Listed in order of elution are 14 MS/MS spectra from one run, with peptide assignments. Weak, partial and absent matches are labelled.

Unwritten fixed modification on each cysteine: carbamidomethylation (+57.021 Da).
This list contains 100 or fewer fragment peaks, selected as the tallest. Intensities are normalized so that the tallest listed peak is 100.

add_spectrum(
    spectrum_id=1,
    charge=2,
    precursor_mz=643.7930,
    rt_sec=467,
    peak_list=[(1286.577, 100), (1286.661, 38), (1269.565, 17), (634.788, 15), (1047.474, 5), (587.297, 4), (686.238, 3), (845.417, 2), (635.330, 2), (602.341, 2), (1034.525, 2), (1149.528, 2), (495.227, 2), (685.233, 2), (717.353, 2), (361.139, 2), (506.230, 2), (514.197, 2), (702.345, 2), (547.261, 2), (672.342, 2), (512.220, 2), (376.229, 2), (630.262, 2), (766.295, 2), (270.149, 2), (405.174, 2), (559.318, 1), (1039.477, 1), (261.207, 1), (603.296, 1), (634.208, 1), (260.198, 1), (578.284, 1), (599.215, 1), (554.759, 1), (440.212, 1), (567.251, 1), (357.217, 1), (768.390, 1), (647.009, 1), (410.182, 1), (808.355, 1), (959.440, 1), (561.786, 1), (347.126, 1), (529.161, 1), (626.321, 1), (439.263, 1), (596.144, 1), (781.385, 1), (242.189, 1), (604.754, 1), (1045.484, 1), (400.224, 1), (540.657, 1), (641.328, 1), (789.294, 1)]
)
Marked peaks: y2 260.20, y5 602.34, y10 1149.53, b4 410.18, b6 685.23, b9++ 514.20, y2-H2O 242.19, y3-H2O 357.22, b7-H2O 766.30, precursor-H2O++ 634.79, precursor 1286.58
Best candidate: HTGNCDVQDLK (90%)
PTMs: only the fixed ones

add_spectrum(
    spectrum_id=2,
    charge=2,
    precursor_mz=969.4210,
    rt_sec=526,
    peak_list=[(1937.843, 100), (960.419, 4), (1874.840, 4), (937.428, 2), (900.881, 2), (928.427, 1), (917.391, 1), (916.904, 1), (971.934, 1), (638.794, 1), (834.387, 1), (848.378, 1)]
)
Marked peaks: y17++ 900.88, b16++ 848.38, b17++ 916.90, precursor-CH4SO++ 937.43, precursor-H2O++ 960.42, precursor 1937.84
Best candidate: HPVSSPM[+15.9949]TAEEGTAFHHS (60%); anything else (40%)

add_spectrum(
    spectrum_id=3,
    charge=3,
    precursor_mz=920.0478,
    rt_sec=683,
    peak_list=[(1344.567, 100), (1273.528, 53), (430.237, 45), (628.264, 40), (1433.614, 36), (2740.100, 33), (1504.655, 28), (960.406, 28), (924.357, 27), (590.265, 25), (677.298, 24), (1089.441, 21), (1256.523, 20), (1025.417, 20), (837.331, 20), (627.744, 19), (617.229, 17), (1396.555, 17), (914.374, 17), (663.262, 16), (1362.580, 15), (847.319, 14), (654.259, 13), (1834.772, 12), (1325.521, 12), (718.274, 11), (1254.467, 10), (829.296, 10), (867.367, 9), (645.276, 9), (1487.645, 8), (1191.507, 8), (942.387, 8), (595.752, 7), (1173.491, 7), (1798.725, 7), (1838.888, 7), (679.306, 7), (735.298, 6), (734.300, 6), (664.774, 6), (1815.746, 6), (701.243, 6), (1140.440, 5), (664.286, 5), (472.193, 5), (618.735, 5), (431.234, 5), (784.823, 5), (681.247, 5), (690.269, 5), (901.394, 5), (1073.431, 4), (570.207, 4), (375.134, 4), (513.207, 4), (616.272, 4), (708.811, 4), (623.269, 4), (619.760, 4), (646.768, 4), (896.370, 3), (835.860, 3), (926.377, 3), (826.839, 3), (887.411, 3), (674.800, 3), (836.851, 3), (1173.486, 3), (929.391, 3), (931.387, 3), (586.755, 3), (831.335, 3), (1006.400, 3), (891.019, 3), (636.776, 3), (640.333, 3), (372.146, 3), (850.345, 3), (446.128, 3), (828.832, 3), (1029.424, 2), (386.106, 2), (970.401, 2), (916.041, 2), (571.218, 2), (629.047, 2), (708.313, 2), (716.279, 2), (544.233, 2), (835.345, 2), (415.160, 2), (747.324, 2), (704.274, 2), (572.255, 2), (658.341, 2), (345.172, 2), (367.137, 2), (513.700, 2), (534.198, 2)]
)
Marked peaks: y4 430.24, y5 590.27, y6 677.30, y7 837.33, y8 924.36, y9 1025.42, y9++ 513.21, y10 1140.44, y11 1254.47, y11++ 627.74, y12 1325.52, y12++ 663.26, y13 1396.56, y14++ 734.30, y15++ 784.82, y16++ 835.35, y17 1798.73, b3 375.13, b5 617.23, b6 718.27, b7 847.32, b8 960.41, b9 1089.44, b12 1362.58, b13 1433.61, b14 1504.66, b17 1834.77, y5-H2O 572.26, y11-H2O++ 618.74, y12-H2O++ 654.26, y13-NH3++ 690.27, y16-NH3++ 826.84, b6-NH3 701.24, b8-H2O 942.39, b10-NH3 1173.49, b11-H2O 1273.53, b12-H2O 1344.57, b14-NH3 1487.65, precursor-NH3+++ 914.37
Best candidate: MQDNQTELETTAAANDTSCSCPSAR (99%)
PTMs: only the fixed ones

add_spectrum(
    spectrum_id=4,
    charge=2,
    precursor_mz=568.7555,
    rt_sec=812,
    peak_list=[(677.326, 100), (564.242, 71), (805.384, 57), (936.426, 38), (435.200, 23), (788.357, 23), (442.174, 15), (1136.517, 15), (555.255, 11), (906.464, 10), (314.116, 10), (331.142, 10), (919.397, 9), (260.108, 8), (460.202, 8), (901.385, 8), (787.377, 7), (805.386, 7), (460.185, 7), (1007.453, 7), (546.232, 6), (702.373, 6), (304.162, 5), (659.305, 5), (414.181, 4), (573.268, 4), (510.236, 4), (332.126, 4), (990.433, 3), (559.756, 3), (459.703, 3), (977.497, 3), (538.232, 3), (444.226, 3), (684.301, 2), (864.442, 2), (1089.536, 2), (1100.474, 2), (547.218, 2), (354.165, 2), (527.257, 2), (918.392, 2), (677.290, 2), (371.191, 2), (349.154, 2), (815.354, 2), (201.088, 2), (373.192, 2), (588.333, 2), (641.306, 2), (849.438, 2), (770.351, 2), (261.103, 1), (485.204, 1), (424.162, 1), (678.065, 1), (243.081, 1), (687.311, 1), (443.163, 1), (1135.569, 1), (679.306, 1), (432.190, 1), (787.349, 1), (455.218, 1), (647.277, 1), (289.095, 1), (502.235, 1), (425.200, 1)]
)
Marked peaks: y2 304.16, y3 435.20, y4 564.24, y5 677.33, y6 805.39, y7 936.43, y8 1007.45, b2 201.09, b3 332.13, b4 460.19, b5 573.27, y4-H2O 546.23, y4-NH3 547.22, y6-H2O 787.38, y6-NH3 788.36, y7-NH3 919.40, y7-NH3++ 460.20, y8-NH3 990.43, b3-H2O 314.12, b4-H2O 442.17, b4-NH3 443.16, b5-H2O 555.26, b6-H2O 684.30, a4 432.19, precursor-H2O++ 559.76, internal MQ 260.11, internal AMQ 331.14, internal QLE 371.19, internal MQL 373.19, internal AMQL 444.23, internal MQLE 502.24
Best candidate: EAMQLEMER (99%)
PTMs: none
Probable co-eluting peptide: CAGFNNVDLK [z=2] - b3 289.10, y5 588.33, y6 702.37, y7 849.44, y8 906.46, y9 977.50

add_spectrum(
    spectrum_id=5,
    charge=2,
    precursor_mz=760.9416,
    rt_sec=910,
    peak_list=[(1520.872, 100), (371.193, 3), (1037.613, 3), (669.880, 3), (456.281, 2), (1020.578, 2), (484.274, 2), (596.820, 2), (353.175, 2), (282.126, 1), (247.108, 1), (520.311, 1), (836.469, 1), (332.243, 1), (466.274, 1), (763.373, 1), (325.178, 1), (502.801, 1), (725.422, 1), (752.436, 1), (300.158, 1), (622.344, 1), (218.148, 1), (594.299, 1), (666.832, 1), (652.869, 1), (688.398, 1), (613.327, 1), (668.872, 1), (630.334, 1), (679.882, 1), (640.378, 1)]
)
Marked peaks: y2 218.15, y9 1037.61, y11++ 640.38, y12++ 668.87, y13++ 725.42, b4 371.19, b5 484.27, y9-NH3 1020.58, b5-H2O 466.27, a5 456.28, precursor-NH3++ 752.44, precursor 1520.87
Best candidate: AIGELPPRDQLLAK (90%)
PTMs: none

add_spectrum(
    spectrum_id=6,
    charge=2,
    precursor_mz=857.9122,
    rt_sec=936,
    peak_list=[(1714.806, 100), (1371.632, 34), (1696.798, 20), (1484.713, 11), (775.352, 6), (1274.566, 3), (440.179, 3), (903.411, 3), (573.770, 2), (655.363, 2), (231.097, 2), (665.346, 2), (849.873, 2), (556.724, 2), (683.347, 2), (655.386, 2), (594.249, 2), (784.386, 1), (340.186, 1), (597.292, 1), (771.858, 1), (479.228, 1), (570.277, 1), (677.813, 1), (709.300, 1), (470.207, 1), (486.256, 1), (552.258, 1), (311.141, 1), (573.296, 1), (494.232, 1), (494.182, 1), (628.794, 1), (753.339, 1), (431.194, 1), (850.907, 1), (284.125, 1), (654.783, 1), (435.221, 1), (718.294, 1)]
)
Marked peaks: y6 775.35, y7 903.41, y10 1274.57, y11 1371.63, y12 1484.71, b2 231.10, b5 570.28, y10-H2O++ 628.79, y11-NH3++ 677.81, y13-H2O++ 784.39, b5-H2O 552.26, b6-H2O 665.35, precursor 1714.81, internal LPE 340.19
Best candidate: ETLPELEQHCSMLK (90%)
PTMs: only the fixed ones

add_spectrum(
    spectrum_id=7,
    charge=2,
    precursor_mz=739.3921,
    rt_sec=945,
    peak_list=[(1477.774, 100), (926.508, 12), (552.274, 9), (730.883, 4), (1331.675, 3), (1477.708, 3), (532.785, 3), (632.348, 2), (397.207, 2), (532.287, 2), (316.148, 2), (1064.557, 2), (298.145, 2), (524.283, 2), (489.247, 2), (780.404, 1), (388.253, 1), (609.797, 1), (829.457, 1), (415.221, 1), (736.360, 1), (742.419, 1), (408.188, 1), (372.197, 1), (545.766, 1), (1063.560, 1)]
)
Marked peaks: y3 388.25, y6 742.42, y7 829.46, y8 926.51, y9 1063.56, y9++ 532.29, y11++ 632.35, b3 316.15, b4 415.22, b5 552.27, b7 736.36, b10++ 545.77, b11++ 609.80, b12 1331.68, b3-H2O 298.15, b4-H2O 397.21, a5 524.28, precursor-NH3++ 730.88, precursor 1477.77, y9++ iso1 532.79
Best candidate: DVTVHPSPWAQIK (99%)
PTMs: none

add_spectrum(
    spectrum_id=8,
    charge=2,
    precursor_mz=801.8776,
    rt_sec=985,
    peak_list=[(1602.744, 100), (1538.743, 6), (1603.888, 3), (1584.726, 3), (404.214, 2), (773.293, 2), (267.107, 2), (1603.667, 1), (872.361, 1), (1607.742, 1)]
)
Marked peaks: y4 404.21, b2 267.11, b6 773.29, b7 872.36, precursor 1602.74
Best candidate: HEMM[+15.9949]DLVLVDGEAK (50%); HEM[+15.9949]MDLVLVDGEAK (40%)
The site of the modification is ambiguous.

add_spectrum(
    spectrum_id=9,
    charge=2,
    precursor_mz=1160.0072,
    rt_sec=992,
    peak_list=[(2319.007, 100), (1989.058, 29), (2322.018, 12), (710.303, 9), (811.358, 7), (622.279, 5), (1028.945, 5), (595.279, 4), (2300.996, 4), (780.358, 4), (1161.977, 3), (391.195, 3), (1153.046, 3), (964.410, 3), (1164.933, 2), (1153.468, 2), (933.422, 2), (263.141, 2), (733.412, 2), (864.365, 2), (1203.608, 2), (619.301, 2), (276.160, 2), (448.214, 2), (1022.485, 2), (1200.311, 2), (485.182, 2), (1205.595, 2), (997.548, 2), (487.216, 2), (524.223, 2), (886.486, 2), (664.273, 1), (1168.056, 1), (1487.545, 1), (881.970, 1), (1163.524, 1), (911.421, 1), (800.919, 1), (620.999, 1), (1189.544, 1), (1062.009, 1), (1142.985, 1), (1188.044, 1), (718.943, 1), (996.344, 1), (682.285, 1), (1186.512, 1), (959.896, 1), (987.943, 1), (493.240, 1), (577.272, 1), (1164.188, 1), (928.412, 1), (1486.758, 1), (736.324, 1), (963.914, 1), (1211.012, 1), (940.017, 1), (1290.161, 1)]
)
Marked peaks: y3 391.20, y4 448.21, y5 595.28, y6 710.30, y7 811.36, y18++ 1028.95, b2 263.14, b4 493.24, b5 622.28, b7 780.36, y5-H2O 577.27, precursor 2319.01
Best candidate: YVMVEGTQDEEQVTDFGDTR (90%)
PTMs: none

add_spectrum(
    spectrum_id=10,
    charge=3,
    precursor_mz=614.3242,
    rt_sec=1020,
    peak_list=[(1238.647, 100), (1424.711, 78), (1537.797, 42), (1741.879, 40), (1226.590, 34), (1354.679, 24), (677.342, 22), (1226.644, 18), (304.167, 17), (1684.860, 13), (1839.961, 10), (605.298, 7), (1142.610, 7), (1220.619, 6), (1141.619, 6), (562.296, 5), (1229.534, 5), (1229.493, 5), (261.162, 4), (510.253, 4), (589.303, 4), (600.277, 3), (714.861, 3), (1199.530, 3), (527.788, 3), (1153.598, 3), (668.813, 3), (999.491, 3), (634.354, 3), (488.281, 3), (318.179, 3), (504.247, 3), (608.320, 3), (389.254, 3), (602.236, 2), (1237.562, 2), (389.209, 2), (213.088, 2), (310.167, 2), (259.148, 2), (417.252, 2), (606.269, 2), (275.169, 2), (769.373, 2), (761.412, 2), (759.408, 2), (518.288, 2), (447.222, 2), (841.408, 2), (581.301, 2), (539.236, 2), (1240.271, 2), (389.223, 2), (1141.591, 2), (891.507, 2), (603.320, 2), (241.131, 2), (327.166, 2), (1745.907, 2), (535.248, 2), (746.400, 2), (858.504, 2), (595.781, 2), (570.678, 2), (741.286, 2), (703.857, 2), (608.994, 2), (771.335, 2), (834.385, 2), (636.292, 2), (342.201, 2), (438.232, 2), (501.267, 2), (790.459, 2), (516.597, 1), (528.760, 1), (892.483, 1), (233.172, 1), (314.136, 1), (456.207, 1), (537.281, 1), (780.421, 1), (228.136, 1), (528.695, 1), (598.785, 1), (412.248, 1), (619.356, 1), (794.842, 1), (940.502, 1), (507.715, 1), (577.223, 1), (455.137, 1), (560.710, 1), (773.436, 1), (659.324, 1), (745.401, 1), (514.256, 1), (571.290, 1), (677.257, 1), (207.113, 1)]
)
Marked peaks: none
Best candidate: no confident match

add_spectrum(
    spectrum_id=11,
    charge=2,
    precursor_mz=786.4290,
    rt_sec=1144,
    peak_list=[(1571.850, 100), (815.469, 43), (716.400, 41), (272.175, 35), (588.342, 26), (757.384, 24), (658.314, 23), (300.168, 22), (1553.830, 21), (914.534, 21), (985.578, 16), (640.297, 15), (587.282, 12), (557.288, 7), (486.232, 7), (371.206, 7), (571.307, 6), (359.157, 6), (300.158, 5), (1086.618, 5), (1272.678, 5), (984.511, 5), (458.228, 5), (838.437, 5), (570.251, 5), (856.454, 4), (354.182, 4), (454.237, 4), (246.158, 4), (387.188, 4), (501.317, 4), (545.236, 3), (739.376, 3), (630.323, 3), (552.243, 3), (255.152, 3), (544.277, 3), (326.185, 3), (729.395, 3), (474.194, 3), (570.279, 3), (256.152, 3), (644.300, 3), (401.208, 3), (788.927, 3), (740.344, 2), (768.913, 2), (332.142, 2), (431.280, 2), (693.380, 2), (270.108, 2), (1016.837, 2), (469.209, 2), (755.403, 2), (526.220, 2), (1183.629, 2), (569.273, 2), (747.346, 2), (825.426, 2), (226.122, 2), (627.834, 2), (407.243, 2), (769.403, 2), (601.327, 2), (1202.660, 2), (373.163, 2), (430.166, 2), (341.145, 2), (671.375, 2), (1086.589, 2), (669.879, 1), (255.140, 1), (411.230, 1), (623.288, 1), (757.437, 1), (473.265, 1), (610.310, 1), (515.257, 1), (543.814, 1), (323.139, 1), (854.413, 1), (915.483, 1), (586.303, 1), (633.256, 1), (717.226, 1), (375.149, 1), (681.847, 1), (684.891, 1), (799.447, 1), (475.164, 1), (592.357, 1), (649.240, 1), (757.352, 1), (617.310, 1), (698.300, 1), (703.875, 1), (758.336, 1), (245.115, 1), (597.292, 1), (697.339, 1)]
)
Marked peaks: y2 246.16, y5 501.32, y6 588.34, y7 716.40, y8 815.47, y9 914.53, y10 985.58, y11 1086.62, y11++ 543.81, y12++ 601.33, y13 1272.68, y14++ 693.38, b2 300.17, b3 371.21, b4 486.23, b5 587.28, b6 658.31, b7 757.38, b8 856.45, b9 984.51, y12-H2O 1183.63, y13-H2O++ 627.83, b5-H2O 569.27, b6-H2O 640.30, b7-H2O 739.38, b8-H2O 838.44, a2 272.18, a6 630.32, precursor 1571.85, internal ADTA 359.16, internal DTAV 387.19
Best candidate: WLADTAVVQSAAIAR (99%)
PTMs: none

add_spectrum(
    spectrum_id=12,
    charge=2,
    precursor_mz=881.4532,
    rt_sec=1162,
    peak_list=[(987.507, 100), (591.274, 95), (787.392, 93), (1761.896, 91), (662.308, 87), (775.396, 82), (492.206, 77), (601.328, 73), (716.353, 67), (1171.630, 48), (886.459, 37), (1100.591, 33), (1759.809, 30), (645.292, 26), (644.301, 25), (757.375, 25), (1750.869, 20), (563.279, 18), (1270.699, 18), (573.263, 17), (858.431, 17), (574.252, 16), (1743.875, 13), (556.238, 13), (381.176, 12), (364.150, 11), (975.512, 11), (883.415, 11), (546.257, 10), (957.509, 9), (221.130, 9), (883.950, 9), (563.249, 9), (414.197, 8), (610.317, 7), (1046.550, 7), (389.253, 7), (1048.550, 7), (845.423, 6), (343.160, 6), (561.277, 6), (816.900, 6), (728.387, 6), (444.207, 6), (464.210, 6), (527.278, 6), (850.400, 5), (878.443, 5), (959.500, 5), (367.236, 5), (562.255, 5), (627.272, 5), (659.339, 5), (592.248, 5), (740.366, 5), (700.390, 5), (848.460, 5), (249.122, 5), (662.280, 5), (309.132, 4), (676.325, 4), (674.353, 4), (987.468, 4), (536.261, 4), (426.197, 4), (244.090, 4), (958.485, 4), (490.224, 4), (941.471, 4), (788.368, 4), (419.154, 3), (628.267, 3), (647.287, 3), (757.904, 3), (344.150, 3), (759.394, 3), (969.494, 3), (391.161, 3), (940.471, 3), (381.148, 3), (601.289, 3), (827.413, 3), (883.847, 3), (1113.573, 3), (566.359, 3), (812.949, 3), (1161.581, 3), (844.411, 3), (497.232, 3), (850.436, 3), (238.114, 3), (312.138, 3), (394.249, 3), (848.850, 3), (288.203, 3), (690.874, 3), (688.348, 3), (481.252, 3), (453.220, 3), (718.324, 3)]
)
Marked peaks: y2 288.20, y3 389.25, y5 601.33, y6 716.35, y7 787.39, y8 886.46, y9 987.51, y10 1100.59, y11 1171.63, y12 1270.70, b2 249.12, b3 364.15, b4 492.21, b5 591.27, b6 662.31, b7 775.40, b9 975.51, b10 1046.55, b11 1161.58, y9-H2O 969.49, y13-H2O++ 690.87, b5-H2O 573.26, b5-NH3 574.25, b6-H2O 644.30, b6-NH3 645.29, b8-H2O 858.43, b9-H2O 957.51, b9-NH3 958.49, a2 221.13, a4 464.21, a5 563.28, precursor 1761.90, internal DQ 244.09, internal DQV 343.16, internal FDQ 391.16, internal DQVA 414.20
Best candidate: TFDQVAITVADPDTIR (99%)
PTMs: none

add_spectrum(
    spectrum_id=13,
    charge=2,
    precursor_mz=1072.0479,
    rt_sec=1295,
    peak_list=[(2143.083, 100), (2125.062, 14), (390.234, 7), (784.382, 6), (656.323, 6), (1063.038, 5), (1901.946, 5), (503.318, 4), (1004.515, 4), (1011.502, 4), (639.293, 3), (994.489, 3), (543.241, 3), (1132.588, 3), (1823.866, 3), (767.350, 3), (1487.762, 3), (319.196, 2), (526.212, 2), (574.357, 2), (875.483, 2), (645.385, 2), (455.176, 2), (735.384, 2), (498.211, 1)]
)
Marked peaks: y3 319.20, y4 390.23, y5 503.32, y6 574.36, y7 645.39, y9 875.48, y10 1004.52, y11 1132.59, y14 1487.76, y18 1901.95, b5 543.24, b6 656.32, b7 784.38, b9 1011.50, y14-H2O++ 735.38, b4-NH3 455.18, b5-NH3 526.21, b6-NH3 639.29, b7-NH3 767.35, b9-NH3 994.49, precursor-H2O++ 1063.04, precursor 2143.08
Best candidate: QLDDALQQVQETEAAIATAK (99%)
PTMs: none

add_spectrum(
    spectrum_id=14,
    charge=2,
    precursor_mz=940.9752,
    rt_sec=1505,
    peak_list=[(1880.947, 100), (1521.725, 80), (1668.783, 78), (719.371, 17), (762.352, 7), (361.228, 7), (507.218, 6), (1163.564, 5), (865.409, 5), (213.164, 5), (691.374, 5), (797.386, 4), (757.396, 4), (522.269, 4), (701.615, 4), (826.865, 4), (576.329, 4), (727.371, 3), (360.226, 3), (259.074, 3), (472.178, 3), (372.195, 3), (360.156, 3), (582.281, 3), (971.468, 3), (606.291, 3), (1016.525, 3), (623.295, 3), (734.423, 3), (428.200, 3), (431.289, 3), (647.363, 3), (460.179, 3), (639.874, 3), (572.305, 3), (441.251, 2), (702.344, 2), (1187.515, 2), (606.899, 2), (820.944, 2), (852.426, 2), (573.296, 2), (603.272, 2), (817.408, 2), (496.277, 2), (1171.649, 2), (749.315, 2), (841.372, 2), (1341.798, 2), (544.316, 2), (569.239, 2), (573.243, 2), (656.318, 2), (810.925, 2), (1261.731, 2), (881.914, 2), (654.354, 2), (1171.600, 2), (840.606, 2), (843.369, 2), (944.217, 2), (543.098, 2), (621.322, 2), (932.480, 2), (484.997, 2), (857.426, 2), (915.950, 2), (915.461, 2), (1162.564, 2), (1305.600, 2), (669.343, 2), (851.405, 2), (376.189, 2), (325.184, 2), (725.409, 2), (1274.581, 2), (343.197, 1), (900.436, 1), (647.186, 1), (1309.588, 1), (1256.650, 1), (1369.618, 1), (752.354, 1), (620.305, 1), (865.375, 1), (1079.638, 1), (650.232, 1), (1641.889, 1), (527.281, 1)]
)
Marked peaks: y6 576.33, y8 865.41, y11 1162.56, y14 1521.73, y15 1668.78, b3 360.23, b5 572.31, b6 719.37, b9 1016.53, b11 1305.60, y14-H2O++ 752.35, a6 691.37, precursor-NH3++ 932.48, internal FPDF 507.22
Best candidate: LVFPDFPSLCEGLASTK (90%)
PTMs: only the fixed ones

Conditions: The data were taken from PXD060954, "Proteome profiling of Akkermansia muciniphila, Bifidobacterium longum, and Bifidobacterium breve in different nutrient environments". Sample origin: Akkermansia muciniphila ATCC BAA-835. Sample conditions: strain: ATCC BAA-835; treatment: monoculture; medium: BHI base medium; material: cell pellet; time: 24 h. The digest was prepared with trypsin. MS used: timsTOF Pro.